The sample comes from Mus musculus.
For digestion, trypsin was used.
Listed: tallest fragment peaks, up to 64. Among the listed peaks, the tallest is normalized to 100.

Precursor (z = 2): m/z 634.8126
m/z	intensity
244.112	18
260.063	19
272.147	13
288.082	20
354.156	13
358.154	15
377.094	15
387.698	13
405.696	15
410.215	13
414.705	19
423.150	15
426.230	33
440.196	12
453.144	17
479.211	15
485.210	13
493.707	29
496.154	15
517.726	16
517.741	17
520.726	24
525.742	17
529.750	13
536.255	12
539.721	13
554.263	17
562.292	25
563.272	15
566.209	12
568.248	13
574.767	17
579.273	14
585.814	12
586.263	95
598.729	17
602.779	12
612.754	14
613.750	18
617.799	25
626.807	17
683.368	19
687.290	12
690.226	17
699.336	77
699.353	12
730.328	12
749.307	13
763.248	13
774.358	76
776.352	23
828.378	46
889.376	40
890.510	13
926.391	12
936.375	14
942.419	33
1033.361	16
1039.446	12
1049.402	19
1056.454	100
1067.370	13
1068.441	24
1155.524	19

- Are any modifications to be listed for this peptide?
  Affirmative: carbamidomethylation on C7.

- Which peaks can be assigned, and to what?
  586.263 = y4 | 699.336 = y5 +I | 828.378 = y6 +E | 942.419 = y7 +N | 1056.454 = y8 +N | 1155.524 = y9 +V | 683.368 = b6 | 1039.446 = y8-NH3

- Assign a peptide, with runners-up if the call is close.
  1) IVNNEIC(+57.02)NHR | very high